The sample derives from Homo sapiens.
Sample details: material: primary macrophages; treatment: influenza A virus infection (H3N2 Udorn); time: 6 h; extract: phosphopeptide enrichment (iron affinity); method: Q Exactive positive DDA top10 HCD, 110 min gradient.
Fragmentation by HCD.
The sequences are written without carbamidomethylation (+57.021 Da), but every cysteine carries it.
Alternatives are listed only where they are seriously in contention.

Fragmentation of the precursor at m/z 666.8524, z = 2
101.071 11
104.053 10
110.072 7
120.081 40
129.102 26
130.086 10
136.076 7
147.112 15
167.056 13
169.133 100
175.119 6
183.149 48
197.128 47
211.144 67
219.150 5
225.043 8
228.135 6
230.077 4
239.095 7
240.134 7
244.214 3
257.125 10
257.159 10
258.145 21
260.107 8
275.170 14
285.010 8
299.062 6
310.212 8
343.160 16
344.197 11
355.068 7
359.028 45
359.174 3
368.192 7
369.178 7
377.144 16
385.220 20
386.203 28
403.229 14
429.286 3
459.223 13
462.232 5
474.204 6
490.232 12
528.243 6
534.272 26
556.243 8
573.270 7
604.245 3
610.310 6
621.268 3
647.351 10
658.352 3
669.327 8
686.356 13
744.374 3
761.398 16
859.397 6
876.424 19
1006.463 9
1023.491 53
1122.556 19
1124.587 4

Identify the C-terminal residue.
K = lysine.

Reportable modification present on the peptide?
No.

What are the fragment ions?
| m/z | ion |
|---|---|
| 147.11 | y1+ +K |
| 275.17 | y2+ +Q |
| 403.23 | y3+ +Q |
| 534.27 | y4+ +M |
| 647.35 | y5+ +L |
| 761.40 | y6+ +N |
| 876.42 | y7+ +D |
| 1023.49 | y8+ +F |
| 1122.56 | y9+ +V |
| 610.31 | y10++ +P |
| 211.14 | b2+ +LP |
| 310.21 | b3+ +V |
| 686.36 | b6+ +FDN |
| 129.10 | y1-H2O+ |
| 130.09 | y1-NH3+ |
| 257.16 | y2-H2O+ |
| 258.15 | y2-NH3+ |
| 385.22 | y3-H2O+ |
| 386.20 | y3-NH3+ |
| 744.37 | y6-NH3+ |
| 859.40 | y7-NH3+ |
| 1006.46 | y8-NH3+ |
| 669.33 | b6-NH3+ |
| 183.15 | a2+ |
| 658.35 | a6+ |
| 169.13 | int PV-CO |
| 197.13 | int PV |
| 228.14 | int NL |
| 230.08 | int DN |
| 257.13 | int QQ |
| 260.11 | int MQ |
| 343.16 | int DNL |
| 344.20 | int PVF |
| 359.17 | int NLM |
| 377.14 | int FDN |
| 459.22 | int PVFD |
| 474.20 | int DNLM |
| 490.23 | int FDNL |
| 573.27 | int PVFDN |
| 101.07 | immonium Q |
| 104.05 | immonium M |
| 120.08 | immonium F |

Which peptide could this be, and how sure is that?
LPVFDNLMQQK
Reliability: 0.99

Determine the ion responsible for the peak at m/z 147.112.
m/z 147.112 is assigned as y1+, that is, the last residue (K), charge 1+.

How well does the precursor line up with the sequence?
Against the calculated m/z of 666.8527, the error is -0.4 ppm.